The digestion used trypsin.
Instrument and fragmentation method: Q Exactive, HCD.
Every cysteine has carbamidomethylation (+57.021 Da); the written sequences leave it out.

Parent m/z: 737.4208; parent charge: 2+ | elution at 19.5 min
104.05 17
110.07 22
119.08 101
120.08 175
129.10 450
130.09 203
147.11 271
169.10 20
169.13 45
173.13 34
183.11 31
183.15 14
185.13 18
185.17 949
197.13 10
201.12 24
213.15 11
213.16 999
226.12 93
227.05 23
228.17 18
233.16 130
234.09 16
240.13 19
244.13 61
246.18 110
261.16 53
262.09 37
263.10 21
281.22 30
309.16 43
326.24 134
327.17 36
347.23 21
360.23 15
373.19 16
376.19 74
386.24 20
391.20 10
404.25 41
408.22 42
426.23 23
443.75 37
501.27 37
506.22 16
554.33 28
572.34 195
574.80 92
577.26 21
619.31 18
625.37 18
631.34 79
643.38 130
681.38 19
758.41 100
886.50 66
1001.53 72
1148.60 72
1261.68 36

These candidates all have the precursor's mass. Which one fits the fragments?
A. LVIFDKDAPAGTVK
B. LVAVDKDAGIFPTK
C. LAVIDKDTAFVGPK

Option A. Matched b and y ions per candidate: 17 for A, 4 for B and 2 for C.

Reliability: almost certain, 99%
Peak labels: {"y1": 147.11, "y2": 246.18, "y3": 347.23, "y4": 404.25, "y6": 572.34, "y7": 643.38, "y8": 758.41, "y9": 886.50, "y9++": 443.75, "y10": 1001.53, "y10++": 501.27, "y11": 1148.60, "y11++": 574.80, "y12": 1261.68, "y12++": 631.34, "b2": 213.16, "b3": 326.24, "y1-H2O": 129.10, "y1-NH3": 130.09, "y2-H2O": 228.17, "y4-H2O": 386.24, "y6-H2O": 554.33, "y7-H2O": 625.37, "a2": 185.17, "internal AP": 169.10, "internal TV-CO": 173.13, "internal TV-H2O": 183.11, "internal TV": 201.12, "internal PAG": 226.12, "internal IF-CO": 233.16, "internal APA": 240.13, "internal DK": 244.13, "internal IF": 261.16, "internal FD": 263.10, "internal PAGT": 327.17, "internal VIF": 360.23, "internal IFD": 376.19, "internal FDK": 391.20, "internal PAGTV": 426.23, "internal FDKD": 506.22, "imm(F)": 120.08}